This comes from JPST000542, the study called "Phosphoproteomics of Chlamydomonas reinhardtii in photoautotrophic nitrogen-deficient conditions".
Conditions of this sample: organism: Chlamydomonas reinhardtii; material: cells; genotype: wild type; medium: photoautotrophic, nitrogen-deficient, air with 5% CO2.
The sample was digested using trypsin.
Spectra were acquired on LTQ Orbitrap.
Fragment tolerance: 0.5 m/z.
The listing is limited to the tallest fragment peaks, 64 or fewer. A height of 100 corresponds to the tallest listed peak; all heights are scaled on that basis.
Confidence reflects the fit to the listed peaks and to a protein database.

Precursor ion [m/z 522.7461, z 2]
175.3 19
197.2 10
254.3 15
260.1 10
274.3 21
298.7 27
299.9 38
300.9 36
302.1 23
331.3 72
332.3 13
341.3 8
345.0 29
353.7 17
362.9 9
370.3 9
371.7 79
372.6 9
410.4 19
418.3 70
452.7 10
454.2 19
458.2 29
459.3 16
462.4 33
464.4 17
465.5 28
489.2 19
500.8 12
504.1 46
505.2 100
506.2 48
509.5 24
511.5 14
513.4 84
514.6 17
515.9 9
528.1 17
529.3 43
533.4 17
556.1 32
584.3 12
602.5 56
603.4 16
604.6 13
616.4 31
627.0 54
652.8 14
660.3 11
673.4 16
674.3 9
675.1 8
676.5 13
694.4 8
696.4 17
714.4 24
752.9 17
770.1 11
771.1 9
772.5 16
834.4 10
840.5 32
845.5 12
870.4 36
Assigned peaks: y1 (175.3); y2 (274.3); y3 (331.3); y4 (418.3); y5 (489.2); y6 (602.5); y8 (840.5); b7 (714.4); b9 (870.4); y8-H3PO4^2 (371.7); b5-H3PO4 (458.2); b6-H3PO4 (529.3); b7-H3PO4 (616.4); b7-H2O (696.4); b9-H3PO4 (772.5); y7 or b8-H3PO4 (673.4); y6 iso1 (603.4)
Putative peptide: GFS[+79.9663]ALASGVR
Confidence in the match: confident
Molecular formula: C42H70N13O16P
Error: -2.4 ppm
Matched intensity: 37%
Cleavages seen: 7 of 9